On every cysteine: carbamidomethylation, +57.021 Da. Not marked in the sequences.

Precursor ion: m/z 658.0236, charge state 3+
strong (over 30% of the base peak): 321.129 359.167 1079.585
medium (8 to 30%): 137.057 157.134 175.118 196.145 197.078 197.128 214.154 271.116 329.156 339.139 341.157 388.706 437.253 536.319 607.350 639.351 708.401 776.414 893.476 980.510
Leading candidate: QILTNSHVVSNATAVYVR, probability 90%
PTMs: none
Mass error: -2.4 ppm
Backbone bonds with an ion: 8 of 17
Protein: Protease Do-like PDZ domain-containing protein (CHLRE_14g617600v5, A8HNV3)
Residues: 155-172
Protein's organism: Chlamydomonas reinhardtii
Residues the ladder does not order: Q1-V8, N11-A12, Y16-V17
Peak labels: [(175.118, "y1"), (437.253, "y3"), (536.319, "y4"), (607.350, "y5"), (708.401, "y6"), (980.510, "y9"), (893.476, "b8"), (1079.585, "b10"), (639.351, "b6-H2O"), (776.414, "b7-H2O"), (388.706, "b7-H2O^2+"), (214.154, "a2"), (321.129, "int(NSH-H2O)"), (339.139, "int(NSH)")]

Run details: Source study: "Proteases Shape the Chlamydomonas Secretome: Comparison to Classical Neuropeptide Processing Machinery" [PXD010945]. Species sampled: Chlamydomonas reinhardtii. Sample conditions: material: soluble secretome of mating gametes; extract: SDS-PAGE gel slice, tryptic digest. enzyme=trypsin. The instrument in this experiment was Orbitrap Fusion.